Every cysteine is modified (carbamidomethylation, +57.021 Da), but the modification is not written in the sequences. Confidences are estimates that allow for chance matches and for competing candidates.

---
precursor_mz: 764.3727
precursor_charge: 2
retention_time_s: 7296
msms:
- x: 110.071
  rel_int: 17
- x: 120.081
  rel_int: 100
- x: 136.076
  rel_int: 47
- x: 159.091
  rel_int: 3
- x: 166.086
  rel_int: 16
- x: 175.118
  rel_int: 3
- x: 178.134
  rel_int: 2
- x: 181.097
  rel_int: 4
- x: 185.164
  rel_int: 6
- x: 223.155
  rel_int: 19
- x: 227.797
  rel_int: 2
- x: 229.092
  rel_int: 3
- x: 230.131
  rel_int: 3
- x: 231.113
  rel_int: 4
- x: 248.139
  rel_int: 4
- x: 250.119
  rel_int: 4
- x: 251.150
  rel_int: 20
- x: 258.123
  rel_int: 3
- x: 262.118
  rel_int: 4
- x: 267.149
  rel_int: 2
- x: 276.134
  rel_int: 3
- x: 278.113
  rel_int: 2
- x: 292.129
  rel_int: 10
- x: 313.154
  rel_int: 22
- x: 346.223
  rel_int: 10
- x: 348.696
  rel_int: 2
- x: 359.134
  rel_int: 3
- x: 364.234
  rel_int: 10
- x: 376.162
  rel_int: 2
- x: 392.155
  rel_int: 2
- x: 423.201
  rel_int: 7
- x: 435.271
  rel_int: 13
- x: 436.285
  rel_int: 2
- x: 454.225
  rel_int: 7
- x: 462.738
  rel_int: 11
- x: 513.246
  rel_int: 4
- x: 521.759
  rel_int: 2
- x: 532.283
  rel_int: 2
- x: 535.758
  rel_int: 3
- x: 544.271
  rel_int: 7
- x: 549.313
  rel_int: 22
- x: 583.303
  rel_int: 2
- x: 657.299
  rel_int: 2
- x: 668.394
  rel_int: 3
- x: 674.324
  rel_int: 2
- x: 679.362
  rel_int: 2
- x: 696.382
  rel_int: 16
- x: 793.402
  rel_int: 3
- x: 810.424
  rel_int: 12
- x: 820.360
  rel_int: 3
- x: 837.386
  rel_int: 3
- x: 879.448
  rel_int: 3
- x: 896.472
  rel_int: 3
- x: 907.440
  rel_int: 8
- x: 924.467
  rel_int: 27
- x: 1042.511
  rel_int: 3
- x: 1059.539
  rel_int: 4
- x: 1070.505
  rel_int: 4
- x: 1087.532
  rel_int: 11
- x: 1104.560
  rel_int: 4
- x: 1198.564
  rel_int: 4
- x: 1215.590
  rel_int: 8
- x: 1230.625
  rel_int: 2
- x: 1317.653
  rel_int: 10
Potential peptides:
  HILANFNNYQFF, probability 99%
Modified residues: none | Molecular formula: C74H98N18O18 | Monoisotopic mass: 1526.7306 Da | Matched intensity: 86% | Bond coverage: 10 of 11 | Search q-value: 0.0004 | Source protein: Translationally-controlled tumor protein (Tpt1, P63028) | Protein positions: 124-135 | Species: Mus musculus | Precursor neutral mass: 1526.731 Da | Residues whose order the peaks leave open: H1-I2
Peaks accounted for: 166.09 y1; 313.15 y2; 251.15 b2; 364.23 b3; 435.27 b4; 549.31 b5; 696.38 b6; 348.70 b6(2+); 810.42 b7; 924.47 b8; 462.74 b8(2+); 1087.53 b9; 544.27 b9(2+); 1215.59 b10; 423.20 y3-18; 346.22 b3-18; 532.28 b5-17; 679.36 b6-17; 793.40 b7-17; 907.44 b8-17; 454.23 b8-17(2+); 1070.51 b9-17; 535.76 b9-17(2+); 1198.56 b10-17; 223.16 a2; 896.47 a8; 1059.54 a9; 229.09 int. NN; 248.14 int. QF-28; 250.12 int. NY-28; 262.12 int. NF; 276.13 int. QF; 278.11 int. NY; 292.13 int. YQ; 376.16 int. NFN; 392.16 int. NNY; 110.07 Imm-H; 120.08 Imm-F; 136.08 Imm-Y

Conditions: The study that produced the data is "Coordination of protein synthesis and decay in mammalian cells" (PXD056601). Taxon: Mus musculus. Digestion of the proteins employed trypsin. The measurements used Orbitrap Exploris 480 as the mass spectrometer and HCD for fragmentation.